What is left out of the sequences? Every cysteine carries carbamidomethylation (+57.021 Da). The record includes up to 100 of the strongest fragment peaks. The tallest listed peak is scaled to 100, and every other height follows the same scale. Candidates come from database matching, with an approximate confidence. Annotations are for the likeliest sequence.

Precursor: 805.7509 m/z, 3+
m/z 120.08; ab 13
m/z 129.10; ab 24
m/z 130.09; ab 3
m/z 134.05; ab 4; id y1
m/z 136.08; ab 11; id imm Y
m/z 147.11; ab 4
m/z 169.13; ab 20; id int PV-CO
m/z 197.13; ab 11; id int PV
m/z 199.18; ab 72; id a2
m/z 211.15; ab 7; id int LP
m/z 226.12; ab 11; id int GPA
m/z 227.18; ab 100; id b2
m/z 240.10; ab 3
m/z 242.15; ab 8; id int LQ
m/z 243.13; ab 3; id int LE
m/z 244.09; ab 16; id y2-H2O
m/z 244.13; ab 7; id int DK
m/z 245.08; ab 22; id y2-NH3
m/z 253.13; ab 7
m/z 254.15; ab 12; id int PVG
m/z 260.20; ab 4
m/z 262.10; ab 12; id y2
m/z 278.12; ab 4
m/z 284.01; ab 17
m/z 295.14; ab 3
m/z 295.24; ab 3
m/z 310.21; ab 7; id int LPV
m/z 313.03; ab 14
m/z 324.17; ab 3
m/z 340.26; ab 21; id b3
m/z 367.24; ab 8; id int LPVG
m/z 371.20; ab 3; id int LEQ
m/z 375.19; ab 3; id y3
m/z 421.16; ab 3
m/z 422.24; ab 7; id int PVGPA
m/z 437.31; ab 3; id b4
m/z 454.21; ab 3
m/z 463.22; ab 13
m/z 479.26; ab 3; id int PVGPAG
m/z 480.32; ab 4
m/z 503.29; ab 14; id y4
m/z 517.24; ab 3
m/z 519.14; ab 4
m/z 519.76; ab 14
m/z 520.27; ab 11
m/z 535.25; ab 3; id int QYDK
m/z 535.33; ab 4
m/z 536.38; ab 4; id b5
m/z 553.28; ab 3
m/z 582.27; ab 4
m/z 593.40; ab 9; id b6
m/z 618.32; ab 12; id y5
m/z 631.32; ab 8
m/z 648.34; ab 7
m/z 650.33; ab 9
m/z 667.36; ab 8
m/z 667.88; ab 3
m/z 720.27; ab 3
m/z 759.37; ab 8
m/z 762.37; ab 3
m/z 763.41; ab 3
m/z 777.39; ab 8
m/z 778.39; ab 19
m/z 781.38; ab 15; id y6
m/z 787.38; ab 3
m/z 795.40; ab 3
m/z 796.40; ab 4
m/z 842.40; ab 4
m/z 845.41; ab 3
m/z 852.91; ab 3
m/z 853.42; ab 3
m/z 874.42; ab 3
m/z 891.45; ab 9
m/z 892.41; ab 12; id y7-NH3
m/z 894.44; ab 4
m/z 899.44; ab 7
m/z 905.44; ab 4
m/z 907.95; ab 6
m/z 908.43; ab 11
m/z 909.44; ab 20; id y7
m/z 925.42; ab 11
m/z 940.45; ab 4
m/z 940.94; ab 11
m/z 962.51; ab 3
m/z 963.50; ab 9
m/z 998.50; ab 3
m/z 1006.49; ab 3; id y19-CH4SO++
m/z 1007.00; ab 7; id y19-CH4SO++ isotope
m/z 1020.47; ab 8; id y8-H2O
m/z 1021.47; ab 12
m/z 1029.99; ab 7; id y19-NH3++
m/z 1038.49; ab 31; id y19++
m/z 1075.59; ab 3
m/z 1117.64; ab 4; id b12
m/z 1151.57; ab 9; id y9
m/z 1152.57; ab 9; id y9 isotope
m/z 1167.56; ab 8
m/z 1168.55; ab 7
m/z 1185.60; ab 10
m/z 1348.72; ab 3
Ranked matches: {"LILPVGPAGGNQM(ox)LEQYDKLQD": "high, 99%"}
Modified residues: oxidation on M13
Calculated mass: 2414.2152 Da
Mass error: +6.5 ppm
Matched intensity: 58%
Protein match: Protein-L-isoaspartate(D-aspartate) O-methyltransferase (PCMT1, P22061)
Location: 179-200
Observed mass: 2414.231 Da

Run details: Organism of origin: Homo sapiens. The method of fragmentation was HCD.